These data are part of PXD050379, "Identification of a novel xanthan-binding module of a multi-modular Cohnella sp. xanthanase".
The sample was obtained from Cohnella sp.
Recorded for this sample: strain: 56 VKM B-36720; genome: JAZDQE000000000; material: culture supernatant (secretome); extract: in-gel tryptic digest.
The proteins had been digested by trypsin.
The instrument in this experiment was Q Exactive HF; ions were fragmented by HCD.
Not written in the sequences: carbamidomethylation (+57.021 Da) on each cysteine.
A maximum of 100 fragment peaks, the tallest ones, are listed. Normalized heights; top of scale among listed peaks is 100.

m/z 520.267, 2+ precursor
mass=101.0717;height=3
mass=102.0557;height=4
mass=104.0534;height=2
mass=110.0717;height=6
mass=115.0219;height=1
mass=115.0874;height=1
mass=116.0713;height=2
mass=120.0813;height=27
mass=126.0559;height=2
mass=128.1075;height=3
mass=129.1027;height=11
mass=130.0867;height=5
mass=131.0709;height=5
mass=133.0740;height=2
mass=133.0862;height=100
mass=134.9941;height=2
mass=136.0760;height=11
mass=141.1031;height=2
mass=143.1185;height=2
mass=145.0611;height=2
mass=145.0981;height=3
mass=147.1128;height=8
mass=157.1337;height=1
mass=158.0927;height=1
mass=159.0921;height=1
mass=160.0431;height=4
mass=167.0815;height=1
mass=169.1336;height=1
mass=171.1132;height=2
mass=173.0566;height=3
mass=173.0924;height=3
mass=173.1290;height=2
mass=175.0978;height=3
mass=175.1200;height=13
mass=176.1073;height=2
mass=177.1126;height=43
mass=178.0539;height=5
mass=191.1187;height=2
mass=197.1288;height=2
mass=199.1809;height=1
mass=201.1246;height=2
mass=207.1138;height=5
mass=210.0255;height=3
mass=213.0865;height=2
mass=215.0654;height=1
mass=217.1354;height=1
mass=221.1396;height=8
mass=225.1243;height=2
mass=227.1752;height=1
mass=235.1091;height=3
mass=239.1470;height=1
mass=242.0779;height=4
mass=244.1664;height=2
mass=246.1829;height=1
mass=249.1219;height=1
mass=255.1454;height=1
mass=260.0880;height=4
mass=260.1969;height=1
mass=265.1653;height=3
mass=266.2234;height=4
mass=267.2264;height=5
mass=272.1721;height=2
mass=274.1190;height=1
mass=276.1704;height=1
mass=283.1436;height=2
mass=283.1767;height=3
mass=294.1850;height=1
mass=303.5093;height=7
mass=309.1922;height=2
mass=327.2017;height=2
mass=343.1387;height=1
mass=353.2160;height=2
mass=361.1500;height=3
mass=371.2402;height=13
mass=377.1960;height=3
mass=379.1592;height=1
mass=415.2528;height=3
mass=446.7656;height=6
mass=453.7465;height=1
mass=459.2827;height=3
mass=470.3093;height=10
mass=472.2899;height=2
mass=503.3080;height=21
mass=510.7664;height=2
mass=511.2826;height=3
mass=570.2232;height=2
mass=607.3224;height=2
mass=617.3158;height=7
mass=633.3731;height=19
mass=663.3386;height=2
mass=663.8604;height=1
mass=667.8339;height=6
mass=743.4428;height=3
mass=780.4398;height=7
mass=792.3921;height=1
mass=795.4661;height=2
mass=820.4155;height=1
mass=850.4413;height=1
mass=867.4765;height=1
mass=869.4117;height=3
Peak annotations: y1 175.12, y3 371.24, y4 470.31, y5 633.37, y6 780.44, y7 867.48, b2 173.06, b3 260.09, b5 570.22, y1-NH3 158.09, y7-NH3 850.44, y8-H2O(2+) 453.75, b3-H2O 242.08, a2 145.06, immonium F 120.08, immonium Y 136.08
Candidate: DGSFYVPVR
Certainty: confident
Modifications: none
Chemical formula: C48H70N12O14
Share of listed intensity explained: 24%
Bonds covered: 6 of 8
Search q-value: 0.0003
Residues whose order the peaks leave open: D1-G2, P7-V8